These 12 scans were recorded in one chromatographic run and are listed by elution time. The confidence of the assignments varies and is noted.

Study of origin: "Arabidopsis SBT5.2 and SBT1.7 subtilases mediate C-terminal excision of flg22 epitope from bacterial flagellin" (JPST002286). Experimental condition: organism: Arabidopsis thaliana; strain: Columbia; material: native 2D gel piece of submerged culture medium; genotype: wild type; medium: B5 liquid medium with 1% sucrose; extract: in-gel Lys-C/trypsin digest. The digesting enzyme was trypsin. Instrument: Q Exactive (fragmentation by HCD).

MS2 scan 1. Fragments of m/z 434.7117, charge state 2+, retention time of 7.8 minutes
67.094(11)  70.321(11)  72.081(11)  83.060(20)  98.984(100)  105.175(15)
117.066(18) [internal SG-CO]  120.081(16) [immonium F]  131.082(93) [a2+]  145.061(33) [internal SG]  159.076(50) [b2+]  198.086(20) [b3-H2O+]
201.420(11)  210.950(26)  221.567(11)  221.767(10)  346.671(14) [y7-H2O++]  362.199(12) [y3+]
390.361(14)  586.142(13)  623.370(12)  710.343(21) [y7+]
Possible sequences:
1. ASGSGFQSK | high, 90%
Modifications: none
Explained intensity: 51%
Stretches of unproven order: A1-S2, G3-F6, Q7-K9

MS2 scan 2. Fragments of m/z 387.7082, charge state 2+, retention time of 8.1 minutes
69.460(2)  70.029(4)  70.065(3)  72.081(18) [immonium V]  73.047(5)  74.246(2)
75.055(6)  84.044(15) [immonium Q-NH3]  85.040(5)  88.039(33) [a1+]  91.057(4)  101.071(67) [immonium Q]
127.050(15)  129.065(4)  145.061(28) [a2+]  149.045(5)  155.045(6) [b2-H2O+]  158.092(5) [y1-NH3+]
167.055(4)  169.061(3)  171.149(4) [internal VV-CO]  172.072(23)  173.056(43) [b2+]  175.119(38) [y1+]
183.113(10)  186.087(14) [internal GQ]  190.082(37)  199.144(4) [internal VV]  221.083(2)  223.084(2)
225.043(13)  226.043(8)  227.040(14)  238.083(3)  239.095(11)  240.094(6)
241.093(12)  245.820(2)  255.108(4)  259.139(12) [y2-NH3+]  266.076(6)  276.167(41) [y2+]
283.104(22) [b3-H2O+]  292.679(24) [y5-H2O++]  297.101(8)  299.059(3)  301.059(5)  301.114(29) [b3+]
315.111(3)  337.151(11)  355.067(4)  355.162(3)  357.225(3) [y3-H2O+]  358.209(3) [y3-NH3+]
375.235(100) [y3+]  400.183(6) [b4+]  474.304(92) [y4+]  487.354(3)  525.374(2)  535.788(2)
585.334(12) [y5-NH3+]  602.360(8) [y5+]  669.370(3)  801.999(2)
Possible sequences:
1. DGQVVTR | very high, 99%
Modifications: none
Explained intensity: 70%
Stretches of unproven order: D1-G2

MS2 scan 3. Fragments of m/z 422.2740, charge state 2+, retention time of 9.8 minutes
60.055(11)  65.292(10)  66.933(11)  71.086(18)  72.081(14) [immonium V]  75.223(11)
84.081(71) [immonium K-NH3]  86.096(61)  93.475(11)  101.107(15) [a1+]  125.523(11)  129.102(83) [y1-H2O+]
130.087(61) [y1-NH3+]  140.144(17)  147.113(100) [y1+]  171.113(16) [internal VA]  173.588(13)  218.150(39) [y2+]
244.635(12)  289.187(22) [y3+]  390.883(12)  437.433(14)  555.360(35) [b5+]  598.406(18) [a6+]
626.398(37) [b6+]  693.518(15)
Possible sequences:
1. KKQVAAAK | moderate, 75%
2. RAITIAAK | very low, 10%
The fragments do not clearly separate these candidates.

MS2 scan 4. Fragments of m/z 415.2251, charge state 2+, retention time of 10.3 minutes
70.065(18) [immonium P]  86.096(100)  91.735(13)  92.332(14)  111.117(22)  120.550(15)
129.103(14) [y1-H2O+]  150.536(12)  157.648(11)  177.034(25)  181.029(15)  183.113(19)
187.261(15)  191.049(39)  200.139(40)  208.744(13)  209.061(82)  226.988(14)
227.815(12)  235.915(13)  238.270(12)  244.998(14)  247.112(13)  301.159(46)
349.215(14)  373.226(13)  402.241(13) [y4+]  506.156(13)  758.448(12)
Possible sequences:
1. KDPSPASK | low, 60%

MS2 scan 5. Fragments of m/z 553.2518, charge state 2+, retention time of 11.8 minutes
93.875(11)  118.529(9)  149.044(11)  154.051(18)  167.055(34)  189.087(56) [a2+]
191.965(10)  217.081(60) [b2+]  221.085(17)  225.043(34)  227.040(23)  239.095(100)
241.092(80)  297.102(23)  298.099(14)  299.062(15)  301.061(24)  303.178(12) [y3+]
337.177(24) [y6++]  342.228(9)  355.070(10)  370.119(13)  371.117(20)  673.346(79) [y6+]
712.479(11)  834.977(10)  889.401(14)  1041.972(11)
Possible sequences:
1. SETDPC(cam)IAGR | high, 90%
Modifications: carbamidomethylation on C6
Explained intensity: 31%
Stretches of unproven order: S1-E2, T3-D4, P5-I7, A8-R10

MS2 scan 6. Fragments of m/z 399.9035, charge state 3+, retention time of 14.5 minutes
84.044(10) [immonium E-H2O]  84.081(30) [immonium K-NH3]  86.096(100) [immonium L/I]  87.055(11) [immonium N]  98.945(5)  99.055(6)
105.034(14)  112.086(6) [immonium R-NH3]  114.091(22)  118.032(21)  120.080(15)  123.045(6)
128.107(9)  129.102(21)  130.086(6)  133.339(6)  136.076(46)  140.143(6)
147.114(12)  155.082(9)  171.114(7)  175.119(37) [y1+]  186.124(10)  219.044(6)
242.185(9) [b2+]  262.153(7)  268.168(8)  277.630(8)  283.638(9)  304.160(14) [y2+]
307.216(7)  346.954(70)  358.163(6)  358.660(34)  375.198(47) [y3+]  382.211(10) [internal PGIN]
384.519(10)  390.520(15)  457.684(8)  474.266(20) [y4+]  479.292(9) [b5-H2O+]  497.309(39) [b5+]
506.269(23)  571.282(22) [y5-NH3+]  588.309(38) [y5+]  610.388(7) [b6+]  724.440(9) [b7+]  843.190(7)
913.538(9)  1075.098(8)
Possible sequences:
1. KLTPGINVAER | very high, 99%
Modifications: none
Explained intensity: 48%
Protein match: COBRA-like protein 9 (COBL9, Q9FJ13)
Stretches of unproven order: K1-L2, T3-G5

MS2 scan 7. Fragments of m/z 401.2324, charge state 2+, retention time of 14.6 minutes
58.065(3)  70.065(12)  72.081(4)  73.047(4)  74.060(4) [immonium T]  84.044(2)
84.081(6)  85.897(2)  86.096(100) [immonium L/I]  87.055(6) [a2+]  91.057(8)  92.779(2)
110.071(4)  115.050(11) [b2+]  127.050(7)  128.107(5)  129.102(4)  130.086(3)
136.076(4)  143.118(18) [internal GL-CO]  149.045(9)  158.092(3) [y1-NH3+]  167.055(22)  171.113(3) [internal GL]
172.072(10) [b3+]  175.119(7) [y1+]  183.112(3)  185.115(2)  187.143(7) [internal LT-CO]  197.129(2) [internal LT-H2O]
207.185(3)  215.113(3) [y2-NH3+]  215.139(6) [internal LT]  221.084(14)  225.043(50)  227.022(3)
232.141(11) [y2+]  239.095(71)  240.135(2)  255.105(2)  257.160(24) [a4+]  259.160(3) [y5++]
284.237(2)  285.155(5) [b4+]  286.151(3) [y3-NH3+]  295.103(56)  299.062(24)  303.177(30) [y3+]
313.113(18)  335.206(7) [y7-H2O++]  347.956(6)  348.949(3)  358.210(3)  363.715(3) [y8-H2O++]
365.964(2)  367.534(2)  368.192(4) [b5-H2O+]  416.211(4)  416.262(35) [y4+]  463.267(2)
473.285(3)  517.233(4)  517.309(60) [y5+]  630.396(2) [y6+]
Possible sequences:
1. GGGLTLAGR | very high, 99%
Modifications: none
Explained intensity: 49%
Stretches of unproven order: none

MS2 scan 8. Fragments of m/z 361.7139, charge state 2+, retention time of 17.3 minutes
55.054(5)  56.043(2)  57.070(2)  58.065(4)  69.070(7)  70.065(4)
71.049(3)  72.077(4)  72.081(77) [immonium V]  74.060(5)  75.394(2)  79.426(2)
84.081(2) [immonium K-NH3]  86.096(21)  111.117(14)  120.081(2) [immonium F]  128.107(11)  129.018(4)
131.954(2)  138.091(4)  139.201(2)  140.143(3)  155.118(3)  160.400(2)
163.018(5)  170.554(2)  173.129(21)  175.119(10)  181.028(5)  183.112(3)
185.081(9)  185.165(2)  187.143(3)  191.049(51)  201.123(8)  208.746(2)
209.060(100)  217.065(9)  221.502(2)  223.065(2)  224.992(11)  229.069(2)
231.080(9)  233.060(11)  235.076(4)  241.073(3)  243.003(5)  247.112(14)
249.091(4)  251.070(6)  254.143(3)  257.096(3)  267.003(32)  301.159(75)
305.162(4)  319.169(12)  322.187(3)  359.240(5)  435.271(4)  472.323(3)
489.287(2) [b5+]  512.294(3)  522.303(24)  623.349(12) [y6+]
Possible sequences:
1. VGKFGSK | high, 85%
Modifications: none
Explained intensity: 14%
Stretches of unproven order: G2-G5, S6-K7

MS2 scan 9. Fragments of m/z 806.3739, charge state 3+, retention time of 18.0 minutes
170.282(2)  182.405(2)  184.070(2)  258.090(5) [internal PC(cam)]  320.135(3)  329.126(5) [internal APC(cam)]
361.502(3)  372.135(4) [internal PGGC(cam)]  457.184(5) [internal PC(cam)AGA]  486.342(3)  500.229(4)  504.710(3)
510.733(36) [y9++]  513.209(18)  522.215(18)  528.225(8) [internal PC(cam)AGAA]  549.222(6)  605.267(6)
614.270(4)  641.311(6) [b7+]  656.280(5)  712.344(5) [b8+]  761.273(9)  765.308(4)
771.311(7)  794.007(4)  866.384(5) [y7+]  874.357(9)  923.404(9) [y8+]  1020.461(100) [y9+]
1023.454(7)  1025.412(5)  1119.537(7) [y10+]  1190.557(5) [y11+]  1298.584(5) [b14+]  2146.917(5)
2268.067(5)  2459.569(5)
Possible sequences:
1. LAPC(cam)AGAAQDANSAVPGGC(cam)C(cam)TQIK | high, 90%
Modifications: carbamidomethylation on C4, carbamidomethylation on C19 and carbamidomethylation on C20
Explained intensity: 60%
Stretches of unproven order: L1-A7, Q9-S13, G18-K24

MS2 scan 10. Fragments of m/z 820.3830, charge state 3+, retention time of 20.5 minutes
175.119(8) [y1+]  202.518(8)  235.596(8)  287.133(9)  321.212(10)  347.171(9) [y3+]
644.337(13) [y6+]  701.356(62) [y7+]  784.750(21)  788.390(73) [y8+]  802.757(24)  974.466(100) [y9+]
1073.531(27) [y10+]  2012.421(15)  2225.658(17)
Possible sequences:
1. KIQANGENDC(cam)QQVWSGPLSGDR | high, 90%
Modifications: carbamidomethylation on C10
Explained intensity: 72%
Stretches of unproven order: K1-Q12, P17-S19, G20-D21

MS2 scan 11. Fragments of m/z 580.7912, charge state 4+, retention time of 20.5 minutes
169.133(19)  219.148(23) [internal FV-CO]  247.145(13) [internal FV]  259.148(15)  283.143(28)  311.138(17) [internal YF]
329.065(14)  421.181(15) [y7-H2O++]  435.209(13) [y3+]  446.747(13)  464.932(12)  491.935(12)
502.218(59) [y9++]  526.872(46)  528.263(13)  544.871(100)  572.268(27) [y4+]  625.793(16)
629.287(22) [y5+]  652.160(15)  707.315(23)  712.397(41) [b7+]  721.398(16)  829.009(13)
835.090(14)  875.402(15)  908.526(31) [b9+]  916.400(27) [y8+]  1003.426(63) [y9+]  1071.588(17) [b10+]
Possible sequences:
1. VKLDQAGPVYFVSGTEGHC(cam)QK | high, 90%
Modifications: carbamidomethylation on C19
Explained intensity: 49%
Protein match: Early nodulin-like protein 15 (ENODL15, Q9SZ51)
Stretches of unproven order: V1-G7, P8-V9, F11-V12, G14-E16, C19-K21

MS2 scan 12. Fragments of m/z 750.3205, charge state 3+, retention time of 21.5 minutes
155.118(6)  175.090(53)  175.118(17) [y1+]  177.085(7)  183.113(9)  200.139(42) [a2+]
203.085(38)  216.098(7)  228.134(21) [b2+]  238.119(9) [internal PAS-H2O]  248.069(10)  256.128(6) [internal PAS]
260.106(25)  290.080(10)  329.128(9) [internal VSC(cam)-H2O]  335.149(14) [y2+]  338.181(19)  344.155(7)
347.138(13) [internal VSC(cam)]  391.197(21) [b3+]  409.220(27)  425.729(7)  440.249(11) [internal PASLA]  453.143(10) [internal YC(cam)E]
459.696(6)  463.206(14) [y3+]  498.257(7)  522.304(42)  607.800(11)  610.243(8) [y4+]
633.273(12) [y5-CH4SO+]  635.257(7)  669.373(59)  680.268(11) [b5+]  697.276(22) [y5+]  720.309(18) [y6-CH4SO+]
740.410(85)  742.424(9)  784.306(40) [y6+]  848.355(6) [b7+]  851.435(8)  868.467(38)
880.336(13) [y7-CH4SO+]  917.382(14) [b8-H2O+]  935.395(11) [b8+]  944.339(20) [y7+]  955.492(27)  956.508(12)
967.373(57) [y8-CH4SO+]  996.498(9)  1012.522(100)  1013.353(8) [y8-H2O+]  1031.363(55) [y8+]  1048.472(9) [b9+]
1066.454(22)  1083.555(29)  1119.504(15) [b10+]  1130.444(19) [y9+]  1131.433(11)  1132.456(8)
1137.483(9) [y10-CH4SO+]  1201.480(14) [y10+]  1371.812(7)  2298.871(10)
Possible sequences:
1. NLYC(cam)EPASLAVSC(cam)SSM(ox)QC(cam)R | very high, 99%
Modifications: carbamidomethylation on C4, carbamidomethylation on C13, oxidation on M16 and carbamidomethylation on C18
Explained intensity: 43%
Protein match: LysM domain-containing GPI-anchored protein 1 (LYM1, Q93ZH0)
Stretches of unproven order: N1-L2, C4-E5, P6-A7